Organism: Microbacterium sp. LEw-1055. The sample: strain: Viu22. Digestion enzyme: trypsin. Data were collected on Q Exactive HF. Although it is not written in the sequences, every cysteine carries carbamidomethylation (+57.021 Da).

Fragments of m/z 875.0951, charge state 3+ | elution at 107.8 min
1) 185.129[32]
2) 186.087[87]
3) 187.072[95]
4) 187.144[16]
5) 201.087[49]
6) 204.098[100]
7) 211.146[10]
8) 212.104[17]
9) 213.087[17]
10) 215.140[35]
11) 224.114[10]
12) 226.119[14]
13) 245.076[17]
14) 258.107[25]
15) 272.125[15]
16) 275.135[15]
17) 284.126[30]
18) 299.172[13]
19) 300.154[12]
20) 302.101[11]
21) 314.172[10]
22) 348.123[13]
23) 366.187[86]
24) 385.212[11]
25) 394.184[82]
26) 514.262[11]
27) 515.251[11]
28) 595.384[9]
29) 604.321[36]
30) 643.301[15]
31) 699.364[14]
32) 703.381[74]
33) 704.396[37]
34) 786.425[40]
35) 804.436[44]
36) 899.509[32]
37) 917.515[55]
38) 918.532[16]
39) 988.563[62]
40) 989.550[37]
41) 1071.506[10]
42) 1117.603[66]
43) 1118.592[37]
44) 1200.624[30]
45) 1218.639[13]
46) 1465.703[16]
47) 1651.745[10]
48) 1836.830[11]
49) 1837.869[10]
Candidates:
- AANHPLVTLAETMDEGADKAAELANA: 90%
Modified residues: none
Precursor error: +1.5 ppm
Bond coverage: 11 of 25
Observed mass: 2622.263 Da
Order not shown by the fragments: A1-H4, P5-L6, M13-D18, K19-L23, N25-A26
Matched peaks: 204.098 -> y2, 187.072 -> y2-NH3, 186.087 -> y2-H2O, 366.187 -> a4, 394.184 -> b4, 703.381 -> b7, 1117.603 -> b11, 988.563 -> b10, 917.515 -> b9, 201.087 -> internal AE, 804.436 -> b8, 786.425 -> b8-H2O, 604.321 -> b6, 215.140 -> internal TL, 185.129 -> internal LA, 899.509 -> b9-H2O, 1200.624 -> b12-H2O, 258.107 -> y3-NH3, 245.076 -> internal DE, 187.144 -> internal TL-CO, 275.135 -> y3, 272.125 -> internal AAE, 1218.639 -> b12, 348.123 -> internal TMD, 299.172 -> internal LAN, 385.212 -> y8-H2O^2+, 1836.830 -> b18, 302.101 -> internal DEG, 211.146 -> internal PL, 314.172 -> internal LAE, 595.384 -> internal PLVTLA